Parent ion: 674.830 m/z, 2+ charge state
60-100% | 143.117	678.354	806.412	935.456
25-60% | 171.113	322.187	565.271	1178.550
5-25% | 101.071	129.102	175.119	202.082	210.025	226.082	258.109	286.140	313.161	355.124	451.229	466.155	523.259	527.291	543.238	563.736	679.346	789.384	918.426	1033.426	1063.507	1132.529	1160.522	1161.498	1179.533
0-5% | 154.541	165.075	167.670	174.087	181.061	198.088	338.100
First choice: GLS(+27.99)QEQLNEFR 90%
Modified residues: formylation on S3; Monoisotopic mass: 1347.6419 Da; Intensity explained: 82%; Cleavages seen: 9 of 10; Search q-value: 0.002; From protein: Alpha-actinin-3 (Actn3, O88990); Location: 755-765; Species: Mus musculus; Order taken from the database: G1-L2
Ions assigned: 101.071 imm(Q), 143.117 a2+, 171.113 b2+, 175.119 y1+, 258.109 int QE, 286.140 b3+, 322.187 y2+, 451.229 y3+, 523.259 y8-H2O++, 543.238 b5+, 565.271 y4+, 678.354 y5+, 789.384 y6-NH3+, 806.412 y6+, 918.426 y7-NH3+, 935.456 y7+, 1063.507 y8+, 1160.522 y9-H2O+, 1178.550 y9+

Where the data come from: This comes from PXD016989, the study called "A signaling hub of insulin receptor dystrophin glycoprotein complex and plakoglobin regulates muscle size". The specimen is from Mus musculus. Recorded for this sample: extract: anion exchange (Resource Q) protein complex fraction, SDS-PAGE lane in-gel digest. Digestion was done with trypsin. Acquisition details: instrument Q Exactive, fragmentation HCD.